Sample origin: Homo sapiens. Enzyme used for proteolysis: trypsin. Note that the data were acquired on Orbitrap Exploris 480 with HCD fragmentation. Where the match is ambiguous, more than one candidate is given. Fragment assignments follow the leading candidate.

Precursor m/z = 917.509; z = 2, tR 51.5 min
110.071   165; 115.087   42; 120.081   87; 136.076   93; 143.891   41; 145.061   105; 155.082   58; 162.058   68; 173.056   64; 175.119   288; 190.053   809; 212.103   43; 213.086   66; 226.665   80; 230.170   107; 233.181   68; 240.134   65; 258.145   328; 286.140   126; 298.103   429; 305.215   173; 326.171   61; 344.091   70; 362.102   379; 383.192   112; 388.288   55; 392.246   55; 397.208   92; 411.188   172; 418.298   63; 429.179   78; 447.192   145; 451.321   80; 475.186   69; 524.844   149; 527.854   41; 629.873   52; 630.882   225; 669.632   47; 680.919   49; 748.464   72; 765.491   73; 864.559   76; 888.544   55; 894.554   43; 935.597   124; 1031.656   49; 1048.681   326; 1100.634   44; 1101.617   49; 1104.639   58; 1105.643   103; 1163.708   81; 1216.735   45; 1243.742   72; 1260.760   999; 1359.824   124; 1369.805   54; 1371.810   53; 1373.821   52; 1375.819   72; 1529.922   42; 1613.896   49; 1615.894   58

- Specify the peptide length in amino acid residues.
  Length: 14 residues.

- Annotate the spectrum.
  175.119 -> y1+, 765.491 -> y4+, 864.559 -> y5+, 935.597 -> y6+, 1048.681 -> y7+, 524.844 -> y7++, 1163.708 -> y8+, 1260.760 -> y9+, 630.882 -> y9++, 1359.824 -> y10+, 1529.922 -> y12+, 190.053 -> b1+, 362.102 -> b3+, 475.186 -> b4+, 748.464 -> y4-NH3+, 1031.656 -> y7-NH3+, 1243.742 -> y9-NH3+, 298.103 -> b3-CH4SO+, 344.091 -> b3-H2O+, 411.188 -> b4-CH4SO+, 162.058 -> a1+, 447.192 -> a4+, 145.061 -> internal-DG-CO, 173.056 -> internal-DG, 213.086 -> internal-PD, 240.134 -> internal-VGT-H2O, 258.145 -> internal-VGT, 286.140 -> internal-DGI, 326.171 -> internal-PDI, 397.208 -> internal-PDIA, 305.215 -> intact tag

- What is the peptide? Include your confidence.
  (ac)-M(ox)DGIVPDIAVGTK(tmtpro)R (0.99)

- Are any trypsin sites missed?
  Missed cleavages: 1; C-terminal to K13.

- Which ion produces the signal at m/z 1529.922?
  What appears at m/z 1529.922 is y12+, namely the last 12 residues (GIVPDIAVGTKR), charge 1+.